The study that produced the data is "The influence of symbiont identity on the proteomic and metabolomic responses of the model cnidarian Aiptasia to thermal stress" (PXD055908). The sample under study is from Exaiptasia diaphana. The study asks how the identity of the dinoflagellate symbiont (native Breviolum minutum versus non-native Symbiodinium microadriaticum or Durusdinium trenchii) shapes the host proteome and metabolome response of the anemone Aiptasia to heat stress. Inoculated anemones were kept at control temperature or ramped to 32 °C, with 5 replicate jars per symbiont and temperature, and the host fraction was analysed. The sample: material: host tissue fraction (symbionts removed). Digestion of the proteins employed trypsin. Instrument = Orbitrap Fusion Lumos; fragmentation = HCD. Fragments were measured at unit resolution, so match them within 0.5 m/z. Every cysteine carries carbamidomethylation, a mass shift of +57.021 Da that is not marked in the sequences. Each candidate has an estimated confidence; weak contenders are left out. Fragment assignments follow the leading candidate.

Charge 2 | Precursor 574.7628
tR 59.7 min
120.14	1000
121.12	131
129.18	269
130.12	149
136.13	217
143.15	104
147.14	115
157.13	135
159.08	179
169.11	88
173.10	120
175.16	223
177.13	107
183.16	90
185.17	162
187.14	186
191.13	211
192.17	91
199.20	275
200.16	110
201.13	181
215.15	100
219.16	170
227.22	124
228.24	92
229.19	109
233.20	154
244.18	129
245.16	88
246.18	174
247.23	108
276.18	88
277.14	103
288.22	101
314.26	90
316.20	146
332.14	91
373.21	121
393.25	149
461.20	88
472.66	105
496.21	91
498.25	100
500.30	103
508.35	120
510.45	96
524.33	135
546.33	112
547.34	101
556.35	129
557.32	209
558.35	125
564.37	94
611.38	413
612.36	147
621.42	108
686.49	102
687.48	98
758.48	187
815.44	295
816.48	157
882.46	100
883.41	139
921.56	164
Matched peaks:
ion	m/z
imm(F)	120.14
y1-H2O	157.13
a2	159.08
b2-H2O	169.11
y1	175.16
b2	187.14
b3-H2O	316.20
b4-H2O	373.21
y3	393.25
y9^2	510.45
y4	524.33
y5	611.38
y5 M+1	612.36
y6	758.48
y7	815.44
y7 M+1	816.48
Hits:
#1 EGFGFSMAFR (0.98)
Mods: none
Chemical formula: C53H73N13O14S
Calculated monoisotopic mass: 1147.5121 Da
Precursor error: -0.9 ppm
Matched intensity: 37%
Organism: Exaiptasia diaphana
Neutral mass: 1147.511 Da
Residues the ladder does not order: A8-F9